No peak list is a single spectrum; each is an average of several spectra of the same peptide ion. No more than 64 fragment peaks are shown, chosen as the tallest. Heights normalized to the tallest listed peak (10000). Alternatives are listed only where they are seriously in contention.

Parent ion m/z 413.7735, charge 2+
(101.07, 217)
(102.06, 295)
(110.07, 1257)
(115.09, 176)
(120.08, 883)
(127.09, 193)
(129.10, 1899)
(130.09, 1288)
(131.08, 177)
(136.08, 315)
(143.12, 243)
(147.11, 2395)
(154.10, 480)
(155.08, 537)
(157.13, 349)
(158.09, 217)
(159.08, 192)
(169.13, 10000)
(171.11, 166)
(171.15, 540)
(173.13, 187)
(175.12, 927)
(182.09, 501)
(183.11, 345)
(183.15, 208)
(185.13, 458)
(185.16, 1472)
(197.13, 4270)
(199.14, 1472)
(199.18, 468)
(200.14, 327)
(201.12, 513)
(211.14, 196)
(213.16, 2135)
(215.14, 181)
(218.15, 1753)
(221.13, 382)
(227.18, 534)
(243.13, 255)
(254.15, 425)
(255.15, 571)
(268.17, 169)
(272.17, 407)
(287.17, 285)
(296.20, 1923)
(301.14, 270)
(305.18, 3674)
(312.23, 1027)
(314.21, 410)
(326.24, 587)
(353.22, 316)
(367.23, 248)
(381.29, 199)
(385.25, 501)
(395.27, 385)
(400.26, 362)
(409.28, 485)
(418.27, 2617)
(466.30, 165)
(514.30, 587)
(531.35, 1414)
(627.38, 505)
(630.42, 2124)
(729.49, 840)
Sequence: PVVILSAK
Conf.: near certain, 99%
Close rivals: n/a
Matched intensity: 77%; Taxon: Escherichia coli; Order taken from the database: none
Fragment ions:
169.13	a2
197.13	b2
305.18	y3
418.27	y4
147.11	y1
213.16	internal VI
630.42	y6
296.20	b3
129.10	y1-H2O
218.15	y2
185.16	internal VI-CO
199.14	internal VV
531.35	y5
130.09	y1-NH3
312.23	internal VVI
729.49	y7
326.24	internal VIL
171.15	internal VV-CO
227.18	internal IL
201.12	y2-NH3
409.28	b4
199.18	internal IL-CO
314.21	internal ILS
400.26	y4-H2O
200.14	y2-H2O
287.17	y3-H2O
381.29	a4
159.08	internal SA
131.08	internal SA-CO

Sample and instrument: Sample species: Escherichia coli. The fragmentation method was HCD.